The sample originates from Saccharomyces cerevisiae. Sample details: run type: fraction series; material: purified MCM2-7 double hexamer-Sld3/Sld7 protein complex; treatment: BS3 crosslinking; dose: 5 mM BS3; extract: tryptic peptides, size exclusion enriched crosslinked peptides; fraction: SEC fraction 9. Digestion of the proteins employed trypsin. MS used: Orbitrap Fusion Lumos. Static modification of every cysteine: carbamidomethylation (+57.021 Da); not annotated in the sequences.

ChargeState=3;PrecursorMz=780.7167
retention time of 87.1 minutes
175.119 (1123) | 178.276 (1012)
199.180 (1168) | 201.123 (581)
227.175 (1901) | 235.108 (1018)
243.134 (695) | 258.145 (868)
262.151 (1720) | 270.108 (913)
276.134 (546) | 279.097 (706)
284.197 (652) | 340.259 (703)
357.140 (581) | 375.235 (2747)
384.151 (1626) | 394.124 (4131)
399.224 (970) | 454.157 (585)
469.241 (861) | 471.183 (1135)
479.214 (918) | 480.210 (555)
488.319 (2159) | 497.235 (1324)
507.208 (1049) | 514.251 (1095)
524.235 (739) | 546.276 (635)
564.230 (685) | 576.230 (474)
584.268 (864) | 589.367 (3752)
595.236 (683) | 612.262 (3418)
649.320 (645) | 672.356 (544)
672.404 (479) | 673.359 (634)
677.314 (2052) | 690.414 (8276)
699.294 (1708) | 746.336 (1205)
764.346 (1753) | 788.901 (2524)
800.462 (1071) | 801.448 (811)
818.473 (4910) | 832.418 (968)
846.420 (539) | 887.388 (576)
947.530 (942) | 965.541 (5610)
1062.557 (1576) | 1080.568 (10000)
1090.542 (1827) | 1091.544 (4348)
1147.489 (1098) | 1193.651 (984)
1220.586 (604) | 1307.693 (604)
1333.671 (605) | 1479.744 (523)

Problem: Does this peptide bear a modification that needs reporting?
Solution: Yes, modified as follows: acetylation on K5.

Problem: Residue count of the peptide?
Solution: Peptide length = 20 residues.

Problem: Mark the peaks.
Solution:
m/z 175.119: y1+ +R
m/z 262.151: y2+ +S
m/z 375.235: y3+ +L
m/z 488.319: y4+ +I
m/z 589.367: y5+ +T
m/z 690.414: y6+ +T
m/z 818.473: y7+ +Q
m/z 965.541: y8+ +F
m/z 1080.568: y9+ +D
m/z 1193.651: y10+ +I
m/z 1307.693: y11+ +N
m/z 1479.744: y13+ +GD
m/z 788.901: y14++ +P
m/z 832.418: y15++ +S
m/z 279.097: b2+ +YD
m/z 394.124: b3+ +D
m/z 507.208: b4+ +L
m/z 677.314: b5+ +K(+42.01)
m/z 764.346: b6+ +S
m/z 1147.489: b10+
m/z 672.404: y6-H2O+
m/z 800.462: y7-H2O+
m/z 801.448: y7-NH3+
m/z 947.530: y8-H2O+
m/z 1062.557: y9-H2O+
m/z 746.336: b6-H2O+
m/z 479.214: a4+
m/z 649.320: a5+
m/z 199.180: IL-CO internal
m/z 201.123: LS internal
m/z 227.175: IL internal
m/z 258.145: K(+42.01)S internal
m/z 270.108: PGD internal
m/z 276.134: FQ internal
m/z 284.197: LK(+42.01) internal
m/z 357.140: SPGD internal
m/z 384.151: PGDN internal
m/z 399.224: DLK(+42.01) internal
m/z 497.235: PGDNI internal
m/z 514.251: DDLK(+42.01) internal
m/z 612.262: PGDNID internal

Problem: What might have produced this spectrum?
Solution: YDDLK(+42.01)SPGDNIDFQTTILSR
Probability correct: 90%

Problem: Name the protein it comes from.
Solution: Minichromosome maintenance protein 5 (MCM5, P29496), residues 530 to 549.